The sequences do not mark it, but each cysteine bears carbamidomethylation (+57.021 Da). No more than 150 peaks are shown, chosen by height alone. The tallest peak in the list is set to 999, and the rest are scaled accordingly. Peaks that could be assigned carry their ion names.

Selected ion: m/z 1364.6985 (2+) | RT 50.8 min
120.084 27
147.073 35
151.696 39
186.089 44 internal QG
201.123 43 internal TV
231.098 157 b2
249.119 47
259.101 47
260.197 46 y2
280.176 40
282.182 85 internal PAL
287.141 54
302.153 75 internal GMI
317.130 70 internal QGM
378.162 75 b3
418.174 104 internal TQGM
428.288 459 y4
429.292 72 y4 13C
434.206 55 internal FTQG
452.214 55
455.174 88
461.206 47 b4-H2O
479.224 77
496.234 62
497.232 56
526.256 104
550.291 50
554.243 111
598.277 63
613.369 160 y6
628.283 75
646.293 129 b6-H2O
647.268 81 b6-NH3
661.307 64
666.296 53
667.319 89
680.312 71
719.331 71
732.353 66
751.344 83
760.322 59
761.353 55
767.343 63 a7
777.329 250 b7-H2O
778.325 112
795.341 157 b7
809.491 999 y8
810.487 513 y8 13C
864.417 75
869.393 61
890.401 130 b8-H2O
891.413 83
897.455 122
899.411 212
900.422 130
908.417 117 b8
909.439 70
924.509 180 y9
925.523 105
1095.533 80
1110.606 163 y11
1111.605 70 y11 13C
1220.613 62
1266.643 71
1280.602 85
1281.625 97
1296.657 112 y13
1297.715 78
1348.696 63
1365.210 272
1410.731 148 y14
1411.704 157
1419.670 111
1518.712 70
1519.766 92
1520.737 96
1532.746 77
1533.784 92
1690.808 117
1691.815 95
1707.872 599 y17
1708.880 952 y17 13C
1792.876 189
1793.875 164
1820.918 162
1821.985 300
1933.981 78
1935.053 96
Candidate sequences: {"TEFTQGMILPTVNGESVDPVGQPALK": 0.99}
Modified residues: none; Matched intensity: 54%; Bonds covered: 13 of 25; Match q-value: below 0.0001

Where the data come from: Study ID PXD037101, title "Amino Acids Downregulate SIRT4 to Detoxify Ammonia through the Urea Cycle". Derived from Mus musculus. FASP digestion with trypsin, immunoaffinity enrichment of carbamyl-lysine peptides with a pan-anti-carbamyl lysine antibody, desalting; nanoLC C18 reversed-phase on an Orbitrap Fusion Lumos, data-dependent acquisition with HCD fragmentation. Recorded for this sample: material: liver; extract: carbamyl-lysine peptide immunoenrichment. Proteins were digested with trypsin. Spectra from Orbitrap Fusion Lumos, fragmentation method HCD.